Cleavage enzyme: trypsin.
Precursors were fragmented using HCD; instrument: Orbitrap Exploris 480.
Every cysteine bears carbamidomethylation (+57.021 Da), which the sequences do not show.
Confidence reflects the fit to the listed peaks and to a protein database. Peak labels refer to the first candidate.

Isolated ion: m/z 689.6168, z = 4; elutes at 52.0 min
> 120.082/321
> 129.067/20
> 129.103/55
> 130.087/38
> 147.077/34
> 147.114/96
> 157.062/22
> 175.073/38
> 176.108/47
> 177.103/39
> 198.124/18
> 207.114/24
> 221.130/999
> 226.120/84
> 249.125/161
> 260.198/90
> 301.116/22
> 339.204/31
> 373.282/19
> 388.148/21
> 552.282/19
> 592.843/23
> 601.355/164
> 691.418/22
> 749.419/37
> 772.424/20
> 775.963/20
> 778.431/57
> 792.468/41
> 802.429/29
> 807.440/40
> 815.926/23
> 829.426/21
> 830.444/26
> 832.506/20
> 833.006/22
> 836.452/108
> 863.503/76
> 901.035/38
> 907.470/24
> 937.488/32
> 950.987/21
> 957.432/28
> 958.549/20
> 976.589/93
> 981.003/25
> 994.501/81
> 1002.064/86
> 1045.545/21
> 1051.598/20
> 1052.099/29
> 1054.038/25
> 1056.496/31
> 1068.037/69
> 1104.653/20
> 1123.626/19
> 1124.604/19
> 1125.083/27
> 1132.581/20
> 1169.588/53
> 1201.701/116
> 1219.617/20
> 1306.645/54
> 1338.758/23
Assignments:
mz,ion
120.082,Imm-F
129.103,y1-H2O
130.087,y1-NH3
147.077,internal SS-CO
147.114,y1
157.062,internal SS-H2O
175.073,internal SS
198.124,internal PQ-CO
221.130,a2
226.120,internal PQ
249.125,b2
260.198,y2
339.204,internal PQL
373.282,y3
592.843,y11-NH3^2
601.355,y11^2
691.418,y6
749.419,y21^3
775.963,y14^2
778.431,y22^3
792.468,y7
807.440,y23^3
832.506,y15^2
833.006,y15^2+i
836.452,y24^3
863.503,y8
901.035,y16^2
958.549,y17^2
976.589,y9
1002.064,y18^2
1051.598,y19^2
1052.099,y19^2+i
1104.653,y10
1123.626,y21^2
1201.701,y11
1338.758,y12
Candidate peptides:
1. TFSSSGSVSDHLVLHPQLATGNFIIK 0.99
Theoretical neutral mass: 2754.4341 Da
Bond coverage: 20 of 25
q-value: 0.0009
Termini: one end was not made by the enzyme
Stretches of unproven order: T1-F2, G6-S7, V13-L14, G21-F23